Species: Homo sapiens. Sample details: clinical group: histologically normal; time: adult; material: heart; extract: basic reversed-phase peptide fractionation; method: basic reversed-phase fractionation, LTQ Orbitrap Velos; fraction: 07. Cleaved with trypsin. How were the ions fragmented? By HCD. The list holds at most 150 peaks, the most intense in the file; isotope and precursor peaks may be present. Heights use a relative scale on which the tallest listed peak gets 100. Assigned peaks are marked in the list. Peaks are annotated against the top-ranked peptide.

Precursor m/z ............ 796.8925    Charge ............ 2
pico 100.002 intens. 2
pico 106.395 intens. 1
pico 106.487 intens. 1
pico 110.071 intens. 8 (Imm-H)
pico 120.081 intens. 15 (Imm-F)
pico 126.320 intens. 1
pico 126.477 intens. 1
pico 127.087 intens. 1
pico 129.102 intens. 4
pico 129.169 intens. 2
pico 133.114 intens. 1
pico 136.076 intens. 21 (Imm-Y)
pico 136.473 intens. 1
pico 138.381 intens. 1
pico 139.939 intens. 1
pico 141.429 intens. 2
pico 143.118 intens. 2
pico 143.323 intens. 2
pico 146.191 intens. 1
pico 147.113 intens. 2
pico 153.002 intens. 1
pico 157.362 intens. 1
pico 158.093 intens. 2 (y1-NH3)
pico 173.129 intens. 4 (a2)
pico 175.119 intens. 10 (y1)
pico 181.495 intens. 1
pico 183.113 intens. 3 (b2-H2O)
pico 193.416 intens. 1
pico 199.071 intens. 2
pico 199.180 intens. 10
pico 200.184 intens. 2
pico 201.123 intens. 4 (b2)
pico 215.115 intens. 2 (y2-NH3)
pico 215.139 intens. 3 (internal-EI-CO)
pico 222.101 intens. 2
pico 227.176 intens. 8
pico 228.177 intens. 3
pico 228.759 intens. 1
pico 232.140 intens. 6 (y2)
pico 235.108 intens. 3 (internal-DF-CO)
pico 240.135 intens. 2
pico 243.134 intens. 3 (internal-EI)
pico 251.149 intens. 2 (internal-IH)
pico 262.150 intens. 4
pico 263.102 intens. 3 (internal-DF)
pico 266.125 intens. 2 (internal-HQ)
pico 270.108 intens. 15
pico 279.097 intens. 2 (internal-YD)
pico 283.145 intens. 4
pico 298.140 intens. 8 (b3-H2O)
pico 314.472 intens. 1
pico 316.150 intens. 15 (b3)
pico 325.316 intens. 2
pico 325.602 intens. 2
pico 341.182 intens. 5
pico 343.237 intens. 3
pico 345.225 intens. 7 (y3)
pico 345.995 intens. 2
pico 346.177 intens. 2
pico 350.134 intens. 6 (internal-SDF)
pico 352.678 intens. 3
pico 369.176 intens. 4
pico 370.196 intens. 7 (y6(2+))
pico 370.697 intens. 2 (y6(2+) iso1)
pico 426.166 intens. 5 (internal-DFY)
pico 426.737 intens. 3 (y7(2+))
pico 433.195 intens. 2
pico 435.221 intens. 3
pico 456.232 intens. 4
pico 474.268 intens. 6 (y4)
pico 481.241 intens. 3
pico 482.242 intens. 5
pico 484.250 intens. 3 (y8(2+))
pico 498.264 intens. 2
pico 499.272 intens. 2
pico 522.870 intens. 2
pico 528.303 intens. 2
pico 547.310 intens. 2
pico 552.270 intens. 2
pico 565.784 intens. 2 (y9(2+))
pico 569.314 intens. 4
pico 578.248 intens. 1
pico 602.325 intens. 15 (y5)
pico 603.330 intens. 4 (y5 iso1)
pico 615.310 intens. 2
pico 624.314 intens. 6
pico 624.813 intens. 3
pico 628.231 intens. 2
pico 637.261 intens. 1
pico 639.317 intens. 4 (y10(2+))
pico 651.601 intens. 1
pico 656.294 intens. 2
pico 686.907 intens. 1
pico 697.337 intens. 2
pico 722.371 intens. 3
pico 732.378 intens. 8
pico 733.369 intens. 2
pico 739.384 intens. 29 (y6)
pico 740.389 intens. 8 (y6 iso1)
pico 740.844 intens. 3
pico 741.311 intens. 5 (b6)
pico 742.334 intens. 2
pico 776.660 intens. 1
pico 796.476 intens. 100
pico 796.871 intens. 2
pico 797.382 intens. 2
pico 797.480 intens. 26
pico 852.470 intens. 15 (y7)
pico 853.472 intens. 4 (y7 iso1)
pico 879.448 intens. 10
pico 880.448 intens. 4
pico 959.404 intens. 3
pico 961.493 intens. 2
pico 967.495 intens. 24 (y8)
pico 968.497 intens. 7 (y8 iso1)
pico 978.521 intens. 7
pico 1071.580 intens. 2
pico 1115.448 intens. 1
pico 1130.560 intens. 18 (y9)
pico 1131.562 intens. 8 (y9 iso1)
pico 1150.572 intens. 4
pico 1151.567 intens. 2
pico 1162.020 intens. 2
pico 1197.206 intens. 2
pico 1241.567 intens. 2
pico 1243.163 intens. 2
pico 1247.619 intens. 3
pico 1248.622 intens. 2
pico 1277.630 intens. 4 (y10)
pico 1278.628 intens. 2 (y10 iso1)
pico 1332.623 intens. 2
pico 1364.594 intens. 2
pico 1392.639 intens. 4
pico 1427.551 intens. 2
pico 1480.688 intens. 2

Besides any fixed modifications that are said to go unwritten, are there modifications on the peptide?
The answer is no.

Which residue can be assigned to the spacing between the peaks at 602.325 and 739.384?
Observed 137.059, residue mass 137.059, matched to histidine (H).

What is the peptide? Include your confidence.
LSDFYDIHQEIGR
Confidence: secure, 99%

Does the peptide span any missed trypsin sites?
Zero missed sites.